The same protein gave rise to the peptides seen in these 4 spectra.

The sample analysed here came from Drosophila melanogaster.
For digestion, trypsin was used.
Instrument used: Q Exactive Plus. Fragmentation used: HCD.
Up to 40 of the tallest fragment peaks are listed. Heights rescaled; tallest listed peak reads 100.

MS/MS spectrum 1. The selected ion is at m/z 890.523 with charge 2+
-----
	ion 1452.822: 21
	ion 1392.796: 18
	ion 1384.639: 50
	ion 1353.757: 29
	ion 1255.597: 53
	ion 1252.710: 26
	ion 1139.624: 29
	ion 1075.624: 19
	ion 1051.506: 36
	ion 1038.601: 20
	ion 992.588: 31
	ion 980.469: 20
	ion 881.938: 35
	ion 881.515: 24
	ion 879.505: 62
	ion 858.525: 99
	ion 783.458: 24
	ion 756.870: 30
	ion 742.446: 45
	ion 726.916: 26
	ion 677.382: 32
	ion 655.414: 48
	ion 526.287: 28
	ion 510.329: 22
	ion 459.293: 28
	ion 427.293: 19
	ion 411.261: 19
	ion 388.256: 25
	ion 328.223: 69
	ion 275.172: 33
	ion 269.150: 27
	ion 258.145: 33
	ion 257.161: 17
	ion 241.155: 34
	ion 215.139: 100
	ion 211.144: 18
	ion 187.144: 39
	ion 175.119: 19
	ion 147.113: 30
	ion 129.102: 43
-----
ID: TLIVTLM[+15.9949]LHSPVALQK
Confidence: confident, 99%
Alternative assignments: none
Assignments:
y1-H2O	129.102
y1	147.113
a2	187.144
b2	215.139
y2-H2O	257.161
y2-NH3	258.145
y2	275.172
b3	328.223
y3	388.256
b4	427.293
y4	459.293
b5-H2O	510.329
y6	655.414
y12++	677.382
y13++	726.916
y7	742.446
y14++	783.458
parent-CH4SO++	858.525
y8	879.505
parent-H2O++	881.515
y9	992.588
b9	1038.601
y10-CH4SO	1075.624
y10	1139.624
y11	1252.710
y12	1353.757
b13	1392.796
y13	1452.822

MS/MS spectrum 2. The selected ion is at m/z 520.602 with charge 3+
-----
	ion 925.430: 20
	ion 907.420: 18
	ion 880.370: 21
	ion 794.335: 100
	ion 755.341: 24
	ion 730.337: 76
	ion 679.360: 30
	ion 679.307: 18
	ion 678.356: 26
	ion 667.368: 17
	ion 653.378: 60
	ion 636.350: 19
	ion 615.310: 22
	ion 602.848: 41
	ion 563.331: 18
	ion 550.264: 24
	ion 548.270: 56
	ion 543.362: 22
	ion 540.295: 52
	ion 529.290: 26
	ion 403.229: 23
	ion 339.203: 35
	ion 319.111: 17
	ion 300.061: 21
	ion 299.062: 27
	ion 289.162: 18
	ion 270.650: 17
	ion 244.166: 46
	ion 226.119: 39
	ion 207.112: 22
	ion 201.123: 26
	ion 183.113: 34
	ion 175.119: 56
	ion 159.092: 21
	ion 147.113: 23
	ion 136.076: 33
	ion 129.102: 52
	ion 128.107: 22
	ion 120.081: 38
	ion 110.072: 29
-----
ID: KWPQLIDEM[+15.9949]VER
Confidence: confident, 99%
Alternative assignments: none
Assignments:
immonium W	159.092
y1	175.119
b4++	270.650
internal-PQL	339.203
y3	403.229
b4	540.295
y4	550.264
y5-CH4SO	615.310
b5-NH3	636.350
b5	653.378
y5	679.307
y6-CH4SO	730.337
y6	794.335
y7	907.420

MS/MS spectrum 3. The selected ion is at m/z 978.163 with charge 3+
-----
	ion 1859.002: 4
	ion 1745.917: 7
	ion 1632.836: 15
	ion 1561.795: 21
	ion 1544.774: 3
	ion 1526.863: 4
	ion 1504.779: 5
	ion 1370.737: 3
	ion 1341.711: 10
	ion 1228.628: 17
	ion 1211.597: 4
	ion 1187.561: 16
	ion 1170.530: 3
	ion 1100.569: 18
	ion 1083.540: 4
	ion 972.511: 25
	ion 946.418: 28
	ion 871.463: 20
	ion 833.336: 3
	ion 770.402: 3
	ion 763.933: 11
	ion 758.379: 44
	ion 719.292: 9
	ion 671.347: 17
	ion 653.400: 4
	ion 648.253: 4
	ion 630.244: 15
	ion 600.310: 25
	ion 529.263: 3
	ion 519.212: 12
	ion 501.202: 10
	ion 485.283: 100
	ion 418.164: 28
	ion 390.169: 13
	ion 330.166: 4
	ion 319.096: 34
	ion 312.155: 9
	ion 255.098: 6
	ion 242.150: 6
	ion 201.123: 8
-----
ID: [+42.0106]-M[+15.9949]EVTEANLQLLAGYLQQTLSADPNVR
Confidence: confident, 99%
Alternative assignments: none
Assignments:
internal-VT	201.123
internal-LQ	242.150
b2-CH4SO	255.098
internal-EVT-H2O	312.155
b2	319.096
internal-EVT	330.166
a3	390.169
b3	418.164
y4	485.283
b4-H2O	501.202
b4	519.212
y5	600.310
b5-H2O	630.244
b5	648.253
y6	671.347
b6	719.292
y7	758.379
b7	833.336
y8	871.463
b8	946.418
y9	972.511
y10-NH3	1083.540
y10	1100.569
b10-NH3	1170.530
b10	1187.561
y11-NH3	1211.597
y11	1228.628
y12	1341.711
y13	1504.779
y14-NH3	1544.774
y14	1561.795
y15	1632.836
y16	1745.917
y17	1859.002

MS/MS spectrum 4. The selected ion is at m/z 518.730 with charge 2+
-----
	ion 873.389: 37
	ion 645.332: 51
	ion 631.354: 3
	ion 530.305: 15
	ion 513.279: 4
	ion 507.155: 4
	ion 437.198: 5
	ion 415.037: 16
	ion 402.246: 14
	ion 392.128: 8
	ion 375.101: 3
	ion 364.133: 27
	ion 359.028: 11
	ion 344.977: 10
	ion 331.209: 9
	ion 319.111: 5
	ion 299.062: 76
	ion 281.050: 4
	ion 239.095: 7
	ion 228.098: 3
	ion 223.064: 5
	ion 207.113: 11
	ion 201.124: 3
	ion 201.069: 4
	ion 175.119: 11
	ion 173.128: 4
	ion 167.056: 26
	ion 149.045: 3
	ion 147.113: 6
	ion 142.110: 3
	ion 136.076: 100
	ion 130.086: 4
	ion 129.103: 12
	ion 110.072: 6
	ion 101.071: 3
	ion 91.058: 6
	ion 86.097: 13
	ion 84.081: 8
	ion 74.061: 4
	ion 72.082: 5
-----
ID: YC[+125.0477]DQAGVR
Confidence: confident, 99%
Alternative assignments: none
Assignments:
immonium V	72.082
immonium Q	101.071
immonium Y	136.076
y1	175.119
y3	331.209
a2	364.133
b2	392.128
y4	402.246
y7++	437.198
b3	507.155
y5-NH3	513.279
y5	530.305
y6	645.332
y7	873.389

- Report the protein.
  Exportin-2 (Cse1, Q9XZU1).

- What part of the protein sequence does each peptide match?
  MEVTEANLQLLAGYLQQTLSADPNVR (1-26), TLIVTLMLHSPVALQK (97-112), KWPQLIDEMVER (129-140), YCDQAGVR (966-973).

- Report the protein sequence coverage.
  Of the 975 residues in the protein, the peptides cover 62, or 6%.